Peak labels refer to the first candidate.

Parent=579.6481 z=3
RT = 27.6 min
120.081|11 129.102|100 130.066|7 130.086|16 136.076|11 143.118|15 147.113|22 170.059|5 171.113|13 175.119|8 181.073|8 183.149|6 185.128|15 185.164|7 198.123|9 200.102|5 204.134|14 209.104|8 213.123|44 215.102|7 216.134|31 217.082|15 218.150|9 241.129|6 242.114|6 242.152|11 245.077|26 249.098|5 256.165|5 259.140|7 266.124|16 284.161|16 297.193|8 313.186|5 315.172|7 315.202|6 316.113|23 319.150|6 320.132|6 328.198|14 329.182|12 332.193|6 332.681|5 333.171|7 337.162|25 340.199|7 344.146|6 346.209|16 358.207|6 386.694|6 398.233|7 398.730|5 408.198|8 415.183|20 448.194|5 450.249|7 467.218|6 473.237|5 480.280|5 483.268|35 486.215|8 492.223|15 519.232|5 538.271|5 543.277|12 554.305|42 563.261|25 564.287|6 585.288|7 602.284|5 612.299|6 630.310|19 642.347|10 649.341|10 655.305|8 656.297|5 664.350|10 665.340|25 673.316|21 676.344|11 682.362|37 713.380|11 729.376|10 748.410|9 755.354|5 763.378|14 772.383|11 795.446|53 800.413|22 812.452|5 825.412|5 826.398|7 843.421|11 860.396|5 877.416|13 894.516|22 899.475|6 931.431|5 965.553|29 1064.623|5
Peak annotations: 147.113 = y1 +K, 218.150 = y2 +A, 346.209 = y3 +Q, 483.268 = y4 +H, 554.305 = y5 +A, 682.362 = y6 +Q, 795.446 = y7 +L, 894.516 = y8 +V, 965.553 = y9 +A, 1064.623 = y10 +V, 259.140 = b2 +[Carbamyl]-SK, 358.207 = b3 +V, 473.237 = b4 +D, 602.284 = b5 +E, 673.316 = b6 +A, 337.162 = b6++, 772.383 = b7 +V, 386.694 = b7++, 843.421 = b8 +A, 129.102 = y1-H2O, 130.086 = y1-NH3, 328.198 = y3-H2O, 329.182 = y3-NH3, 665.340 = y6-NH3, 333.171 = y6-NH3++, 241.129 = b2-H2O, 242.114 = b2-NH3, 340.199 = b3-H2O, 655.305 = b6-H2O, 755.354 = b7-NH3, 825.412 = b8-H2O, 826.398 = b8-NH3, 242.152 = int(AVA), 313.186 = int(LQA), 316.113 = int(DEA), 344.146 = int(VDE), 408.198 = int(AHQA), 415.183 = int(VDEA), 450.249 = int(LQAH)
Sequence: [Carbamyl]-SKVDEAVAVLQAHQAK
Estimated confidence: 99%
Intensity explained: 51%; Bonds covered: 14 of 15; Order not shown by the fragments: S1-K2

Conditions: The sample under study is from Homo sapiens. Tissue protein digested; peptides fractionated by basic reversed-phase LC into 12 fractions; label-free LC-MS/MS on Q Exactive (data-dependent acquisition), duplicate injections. Digestion of the proteins employed trypsin. Ions fragmented via HCD.